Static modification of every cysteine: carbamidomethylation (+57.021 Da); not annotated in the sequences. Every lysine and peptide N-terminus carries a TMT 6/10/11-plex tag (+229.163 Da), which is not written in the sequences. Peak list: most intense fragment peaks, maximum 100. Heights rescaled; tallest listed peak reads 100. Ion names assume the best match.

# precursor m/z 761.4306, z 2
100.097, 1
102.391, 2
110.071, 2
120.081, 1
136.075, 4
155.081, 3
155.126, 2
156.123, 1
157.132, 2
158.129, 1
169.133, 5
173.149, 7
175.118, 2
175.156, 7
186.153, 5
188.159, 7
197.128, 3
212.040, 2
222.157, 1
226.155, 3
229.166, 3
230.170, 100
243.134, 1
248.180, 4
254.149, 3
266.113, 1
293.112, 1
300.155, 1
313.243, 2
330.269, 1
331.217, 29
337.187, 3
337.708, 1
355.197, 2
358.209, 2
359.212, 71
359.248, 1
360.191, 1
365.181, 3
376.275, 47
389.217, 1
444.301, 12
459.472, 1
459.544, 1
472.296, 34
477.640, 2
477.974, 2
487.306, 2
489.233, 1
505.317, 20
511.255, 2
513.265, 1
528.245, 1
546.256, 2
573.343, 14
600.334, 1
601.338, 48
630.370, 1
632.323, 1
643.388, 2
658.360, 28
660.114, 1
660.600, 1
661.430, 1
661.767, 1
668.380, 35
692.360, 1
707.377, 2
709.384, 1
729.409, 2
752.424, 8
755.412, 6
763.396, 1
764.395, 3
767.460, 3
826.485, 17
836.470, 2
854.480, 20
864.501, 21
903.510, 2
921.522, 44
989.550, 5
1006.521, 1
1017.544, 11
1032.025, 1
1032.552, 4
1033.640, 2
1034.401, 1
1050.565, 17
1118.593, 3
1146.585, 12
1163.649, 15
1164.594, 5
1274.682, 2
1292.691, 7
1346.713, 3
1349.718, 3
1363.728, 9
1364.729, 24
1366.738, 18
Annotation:
136.075  immonium Y
155.081  internal GP
169.133  internal PV-CO
197.128  internal PV
230.170  intact tag
243.134  internal LE
254.149  internal GPV
293.112  internal YE
300.155  internal LEG
331.217  a1
359.212  b1
359.248  y1-NH3
360.191  internal PVY
376.275  y1
444.301  a2
472.296  b2
487.306  y2-H2O
489.233  internal PVYE
505.317  y2
573.343  a3
601.338  b3
658.360  b4
668.380  y3
752.424  prec-H2O^2
755.412  b5
826.485  a6
836.470  b6-H2O
854.480  b6
864.501  y5
903.510  y6-H2O
921.522  y6
989.550  a7
1017.544  b7
1032.552  y7-H2O
1050.565  y7
1118.593  a8
1146.585  b8
1163.649  y8
What it could be: {"ELEGPVYEK": "confident"}
Modified residues: only the fixed ones; Error: -1.7 ppm; Backbone bonds with an ion: 8 of 8; Organism: Mus musculus; Measured neutral mass: 1520.847 Da; Order taken from the database: none

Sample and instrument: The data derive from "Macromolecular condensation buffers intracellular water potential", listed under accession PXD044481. Taxon: Mus musculus. Experimental condition: material: primary lung fibroblasts; tmt channels: control, hypoosmotic, hyperosmotic, low temperature, high temperature (duplicates) mixed in one run. Proteolysis was carried out with trypsin. Peptides were fragmented with HCD and the spectra were recorded on Q Exactive.